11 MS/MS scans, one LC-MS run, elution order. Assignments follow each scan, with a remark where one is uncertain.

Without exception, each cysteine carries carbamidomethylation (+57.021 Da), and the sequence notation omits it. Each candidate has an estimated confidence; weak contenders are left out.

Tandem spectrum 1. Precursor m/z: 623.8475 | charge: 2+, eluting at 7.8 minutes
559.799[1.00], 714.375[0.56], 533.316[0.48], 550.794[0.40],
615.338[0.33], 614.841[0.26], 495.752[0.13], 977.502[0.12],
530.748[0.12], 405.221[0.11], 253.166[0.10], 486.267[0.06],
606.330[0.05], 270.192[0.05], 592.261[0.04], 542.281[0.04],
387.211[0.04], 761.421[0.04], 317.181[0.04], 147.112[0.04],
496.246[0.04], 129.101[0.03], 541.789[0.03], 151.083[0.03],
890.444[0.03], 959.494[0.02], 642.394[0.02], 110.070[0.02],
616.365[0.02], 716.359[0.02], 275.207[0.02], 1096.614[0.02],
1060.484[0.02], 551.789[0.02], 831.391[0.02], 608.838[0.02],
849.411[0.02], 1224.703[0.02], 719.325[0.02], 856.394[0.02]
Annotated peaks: nothing assigned
Proposed sequence: none found

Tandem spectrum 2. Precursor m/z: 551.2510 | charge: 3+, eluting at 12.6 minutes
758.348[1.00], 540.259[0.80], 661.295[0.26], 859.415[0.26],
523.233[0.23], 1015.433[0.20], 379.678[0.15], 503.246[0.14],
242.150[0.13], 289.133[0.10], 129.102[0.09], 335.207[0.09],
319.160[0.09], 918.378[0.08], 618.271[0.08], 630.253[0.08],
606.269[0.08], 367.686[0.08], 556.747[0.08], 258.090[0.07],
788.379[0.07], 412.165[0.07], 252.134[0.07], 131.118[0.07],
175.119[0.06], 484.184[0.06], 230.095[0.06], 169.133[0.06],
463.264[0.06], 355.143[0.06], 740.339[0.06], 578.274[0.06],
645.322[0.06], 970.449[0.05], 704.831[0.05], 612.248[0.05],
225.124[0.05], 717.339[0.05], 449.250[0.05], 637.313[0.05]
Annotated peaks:
175.119 y1
661.295 y6
758.348 y7
379.678 y7++
1015.433 y10
637.313 b7
319.160 b7++
740.339 y7-H2O
Proposed sequence: GPRGDPGEAGPQ(deam)GDQGR
P(correct): 40%
Not ruled out: GPRGDPGEAGPQGDQ(deam)GR (20%); anything else (40%)
Same sequence; the site is what is uncertain.

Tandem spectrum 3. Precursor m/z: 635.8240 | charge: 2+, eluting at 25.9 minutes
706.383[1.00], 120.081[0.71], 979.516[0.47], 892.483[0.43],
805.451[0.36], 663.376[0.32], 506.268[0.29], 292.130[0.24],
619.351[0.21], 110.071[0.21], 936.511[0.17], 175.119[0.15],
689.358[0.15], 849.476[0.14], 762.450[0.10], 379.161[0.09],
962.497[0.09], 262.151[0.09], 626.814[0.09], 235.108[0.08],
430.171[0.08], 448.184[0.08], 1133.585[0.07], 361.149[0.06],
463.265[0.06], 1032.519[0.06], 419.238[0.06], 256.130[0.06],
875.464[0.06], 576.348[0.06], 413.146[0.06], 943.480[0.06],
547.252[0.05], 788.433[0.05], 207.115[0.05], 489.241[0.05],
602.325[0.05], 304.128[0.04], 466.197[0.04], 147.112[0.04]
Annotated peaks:
175.119 y1
262.151 y2
419.238 y3
506.268 y4
619.351 y5
706.383 y6
805.451 y7
892.483 y8
979.516 y9
292.130 b3
379.161 b4
466.197 b5
489.241 y4-NH3
602.325 y5-NH3
689.358 y6-NH3
788.433 y7-NH3
875.464 y8-NH3
962.497 y9-NH3
361.149 b4-H2O
448.184 b5-H2O
547.252 b6-H2O
626.814 prec-H2O++
207.115 internal FS-CO
235.108 internal FS
120.081 imm F
Proposed sequence: SGFSSVSLSR(cit)SR
P(correct): 90%
Not ruled out: none
Molecular formula: C52H87N17O20 | Stretches of unproven order: S1-F3

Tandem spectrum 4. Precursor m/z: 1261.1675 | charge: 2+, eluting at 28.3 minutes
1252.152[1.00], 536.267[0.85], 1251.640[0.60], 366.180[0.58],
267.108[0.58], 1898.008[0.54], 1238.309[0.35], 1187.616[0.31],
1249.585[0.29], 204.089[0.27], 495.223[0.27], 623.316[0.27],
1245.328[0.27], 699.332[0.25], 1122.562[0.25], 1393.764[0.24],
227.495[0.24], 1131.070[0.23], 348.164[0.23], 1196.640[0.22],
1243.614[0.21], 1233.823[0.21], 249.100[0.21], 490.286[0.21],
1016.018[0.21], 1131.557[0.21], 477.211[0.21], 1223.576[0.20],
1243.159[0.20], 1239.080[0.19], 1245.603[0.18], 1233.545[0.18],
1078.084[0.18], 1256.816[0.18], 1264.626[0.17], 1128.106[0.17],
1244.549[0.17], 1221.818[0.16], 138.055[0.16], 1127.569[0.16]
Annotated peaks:
490.286 y4
1393.764 y11
1898.008 y16
1078.084 y18++
267.108 b2
366.180 b3
495.223 b4
623.316 b5
1127.569 b10
1264.626 b11
1016.018 b17++
1131.070 b19++
1187.616 b20++
249.100 b2-H2O
348.164 b3-H2O
477.211 b4-H2O
1122.562 b19-NH3++
1251.640 prec-H2O++
1252.152 prec-NH3++
Proposed sequence: EHVEKPGNVHHHFQQLLTELK via the M+1 peak
P(correct): 90%
Not ruled out: none
Molecular formula: C113H174N34O32 | Stretches of unproven order: E1-H2, P6-H10, H12-L17, T18-E19

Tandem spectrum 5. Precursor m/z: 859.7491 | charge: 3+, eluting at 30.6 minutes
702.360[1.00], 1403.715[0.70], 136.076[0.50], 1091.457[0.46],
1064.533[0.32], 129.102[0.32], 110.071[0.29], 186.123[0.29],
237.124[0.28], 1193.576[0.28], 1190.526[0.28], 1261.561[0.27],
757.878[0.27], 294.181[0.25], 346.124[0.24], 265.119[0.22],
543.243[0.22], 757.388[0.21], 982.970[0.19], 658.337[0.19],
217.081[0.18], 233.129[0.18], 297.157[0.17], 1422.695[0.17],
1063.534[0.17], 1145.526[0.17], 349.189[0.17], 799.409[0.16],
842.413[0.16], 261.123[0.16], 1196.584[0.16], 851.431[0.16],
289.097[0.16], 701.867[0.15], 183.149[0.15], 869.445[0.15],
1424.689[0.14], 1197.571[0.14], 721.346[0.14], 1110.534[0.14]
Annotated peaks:
543.243 y4
799.409 y6
1145.526 y9
982.970 y17++
265.119 b2
1196.584 b11
237.124 a2
349.189 internal YGK
110.071 imm H
136.076 imm Y
Proposed sequence: YTYGKPMQGVAHVSVCQKPYTY
P(correct): 85%
Not ruled out: anything else (15%)
Molecular formula: C117H173N29O33S2 | Protein's organism: Bos taurus | Cleavage: one end was not made by the enzyme | Stretches of unproven order: Y1-T2, Y3-K5, P6-A11, H12-V13, S14-C16, Q17-K18, P19-Y22

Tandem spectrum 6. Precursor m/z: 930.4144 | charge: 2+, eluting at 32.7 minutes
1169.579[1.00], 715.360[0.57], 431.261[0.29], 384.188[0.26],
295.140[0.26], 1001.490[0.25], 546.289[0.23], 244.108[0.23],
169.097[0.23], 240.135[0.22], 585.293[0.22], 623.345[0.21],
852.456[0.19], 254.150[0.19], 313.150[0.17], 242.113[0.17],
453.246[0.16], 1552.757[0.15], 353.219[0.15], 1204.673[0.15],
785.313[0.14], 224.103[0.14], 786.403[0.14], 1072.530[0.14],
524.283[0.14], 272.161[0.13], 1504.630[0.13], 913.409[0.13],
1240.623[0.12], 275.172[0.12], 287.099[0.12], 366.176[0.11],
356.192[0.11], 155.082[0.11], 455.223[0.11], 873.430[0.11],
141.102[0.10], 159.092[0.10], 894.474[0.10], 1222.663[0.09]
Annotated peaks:
275.172 y3
244.108 b2
159.092 imm W
Proposed sequence: WGITDDCGSEHLVDGAK
P(correct): 30%
Not ruled out: anything else (70%)

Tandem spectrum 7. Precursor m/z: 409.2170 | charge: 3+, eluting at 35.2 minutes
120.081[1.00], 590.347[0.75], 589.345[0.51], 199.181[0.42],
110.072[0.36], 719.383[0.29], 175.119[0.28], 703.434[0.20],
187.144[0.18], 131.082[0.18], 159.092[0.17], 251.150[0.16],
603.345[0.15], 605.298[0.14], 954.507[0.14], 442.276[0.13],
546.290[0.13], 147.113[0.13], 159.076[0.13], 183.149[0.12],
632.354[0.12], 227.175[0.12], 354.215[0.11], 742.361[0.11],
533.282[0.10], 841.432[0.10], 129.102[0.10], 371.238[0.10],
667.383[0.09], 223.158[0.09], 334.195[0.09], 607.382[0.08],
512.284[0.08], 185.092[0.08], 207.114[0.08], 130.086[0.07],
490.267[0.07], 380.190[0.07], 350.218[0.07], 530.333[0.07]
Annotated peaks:
175.119 y1
742.361 y6
129.102 b2++
110.072 imm H
Proposed sequence: KKEPLDSHDR via the M+1 peak
P(correct): 25%
Not ruled out: SPSPSPTPEAKK (5%); anything else (70%)
The evidence is split between these peptides.

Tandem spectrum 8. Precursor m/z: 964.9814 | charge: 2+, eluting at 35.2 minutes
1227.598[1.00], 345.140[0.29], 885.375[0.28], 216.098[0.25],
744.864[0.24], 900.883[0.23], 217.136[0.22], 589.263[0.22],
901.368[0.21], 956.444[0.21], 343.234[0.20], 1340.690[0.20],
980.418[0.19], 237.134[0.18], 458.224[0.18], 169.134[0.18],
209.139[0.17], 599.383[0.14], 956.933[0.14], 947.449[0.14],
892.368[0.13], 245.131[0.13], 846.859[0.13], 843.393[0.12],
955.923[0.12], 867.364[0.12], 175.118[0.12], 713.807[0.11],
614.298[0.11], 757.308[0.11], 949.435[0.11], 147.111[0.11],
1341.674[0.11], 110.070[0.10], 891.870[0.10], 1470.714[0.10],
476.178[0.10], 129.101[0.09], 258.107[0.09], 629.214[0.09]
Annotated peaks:
147.111 y1
343.234 y3
599.383 y5
1227.598 y10
614.298 y10++
1340.690 y11
245.131 b2
589.263 b5
129.101 y1-H2O
217.136 a2
956.444 prec-NH3++
345.140 internal SQE
458.224 internal SQEL
476.178 internal MSQE
629.214 internal PDDWD
757.308 internal PDDWDK
Proposed sequence: LMSQELPDDWDKQPVK
P(correct): 85%
Not ruled out: anything else (15%)
Molecular formula: C85H133N21O28S | Protein's organism: Bos taurus | Cleavage: one end was not made by the enzyme | Stretches of unproven order: L1-M2, S3-E5, P7-D11, K12-Q13, P14-V15

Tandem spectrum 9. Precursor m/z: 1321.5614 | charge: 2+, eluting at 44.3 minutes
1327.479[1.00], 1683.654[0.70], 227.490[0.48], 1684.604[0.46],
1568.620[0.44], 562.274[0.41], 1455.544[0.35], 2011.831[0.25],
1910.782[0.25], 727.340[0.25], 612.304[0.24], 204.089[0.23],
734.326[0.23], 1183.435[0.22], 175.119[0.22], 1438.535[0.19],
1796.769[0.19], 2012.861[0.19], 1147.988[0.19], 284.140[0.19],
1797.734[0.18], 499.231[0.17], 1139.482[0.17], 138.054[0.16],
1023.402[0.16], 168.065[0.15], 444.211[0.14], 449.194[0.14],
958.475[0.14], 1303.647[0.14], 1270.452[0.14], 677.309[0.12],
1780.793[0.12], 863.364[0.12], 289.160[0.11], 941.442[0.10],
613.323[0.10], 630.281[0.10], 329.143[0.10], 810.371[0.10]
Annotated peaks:
175.119 y1
289.160 y2
449.194 y3
562.274 y4
677.309 y5
734.326 y6
863.364 y7
1023.402 y8
1183.435 y9
1270.452 y10
1327.479 y11
1455.544 y12
1568.620 y13
1683.654 y14
1796.769 y15
1910.782 y16
2011.831 y17
1147.988 y19++
444.211 b5
630.281 b6
958.475 b9
1438.535 y12-NH3
1139.482 y19-NH3++
329.143 b4-H2O
941.442 b9-NH3
284.140 internal PW
499.231 internal PWTN
727.340 internal PWTNID
Proposed sequence: GTTSPWTNIDLQGSCCEGDLCNR via the M+1 peak
P(correct): 99%
Not ruled out: none
Molecular formula: C105H165N33O41S3 | Protein's organism: Bos taurus | Stretches of unproven order: G1-S4

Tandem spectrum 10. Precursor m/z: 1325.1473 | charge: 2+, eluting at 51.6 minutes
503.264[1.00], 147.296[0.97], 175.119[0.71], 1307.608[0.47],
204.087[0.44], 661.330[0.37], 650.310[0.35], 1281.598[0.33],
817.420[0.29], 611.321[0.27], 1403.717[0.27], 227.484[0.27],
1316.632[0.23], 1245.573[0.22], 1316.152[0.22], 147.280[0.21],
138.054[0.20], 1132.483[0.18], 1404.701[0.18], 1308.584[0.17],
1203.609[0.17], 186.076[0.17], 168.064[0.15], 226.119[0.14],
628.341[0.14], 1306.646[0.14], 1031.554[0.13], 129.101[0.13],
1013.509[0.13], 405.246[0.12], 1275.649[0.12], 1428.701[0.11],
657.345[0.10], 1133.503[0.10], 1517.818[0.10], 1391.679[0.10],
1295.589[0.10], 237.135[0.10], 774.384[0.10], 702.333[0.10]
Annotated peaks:
503.264 y5
661.330 y7
817.420 y9
1031.554 y11
1203.609 y13
1403.717 y15
405.246 b3
1132.483 b9
1245.573 b10
129.101 y1-H2O
1316.152 prec-NH3++
226.119 internal PGA
Proposed sequence: KLYSMGCYEISLGDTIGVGTPGAMK via the M+1 peak
P(correct): 90%
Not ruled out: none
Molecular formula: C115H186N28O37S3 | Protein's organism: Bos taurus | Stretches of unproven order: K1-Y3, S4-E9, S11-L12, G13-D14, T15-I16, G17-V18, G19-T20, P21-K25

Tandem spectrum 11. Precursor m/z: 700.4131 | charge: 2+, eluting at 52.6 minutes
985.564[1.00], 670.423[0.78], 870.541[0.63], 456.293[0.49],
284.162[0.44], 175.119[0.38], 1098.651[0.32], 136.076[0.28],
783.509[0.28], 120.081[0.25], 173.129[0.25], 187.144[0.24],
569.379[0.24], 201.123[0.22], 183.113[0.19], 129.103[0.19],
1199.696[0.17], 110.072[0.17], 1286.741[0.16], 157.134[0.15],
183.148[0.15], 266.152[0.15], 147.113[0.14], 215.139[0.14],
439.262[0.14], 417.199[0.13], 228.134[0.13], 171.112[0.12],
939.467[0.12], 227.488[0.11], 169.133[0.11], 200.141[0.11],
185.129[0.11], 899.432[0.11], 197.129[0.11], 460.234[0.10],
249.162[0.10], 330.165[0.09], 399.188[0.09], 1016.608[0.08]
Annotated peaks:
147.113 y1
985.564 y9
1098.651 y10
1199.696 y11
1286.741 y12
201.123 b2
129.103 y1-H2O
183.113 b2-H2O
284.162 b3-H2O
173.129 a2
Proposed sequence: ISTITLVPEQ(deam)IGK
P(correct): 60%
Not ruled out: anything else (40%)

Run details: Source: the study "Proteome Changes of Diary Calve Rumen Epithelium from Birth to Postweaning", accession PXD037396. Species sampled: Bos taurus. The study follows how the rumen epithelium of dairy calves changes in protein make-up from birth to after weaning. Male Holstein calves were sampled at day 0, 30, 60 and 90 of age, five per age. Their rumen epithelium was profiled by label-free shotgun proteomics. The sample: strain: Holstein; material: rumen epithelium. Digested with trypsin. The instrument was Q Exactive HF, and the fragmentation method was HCD.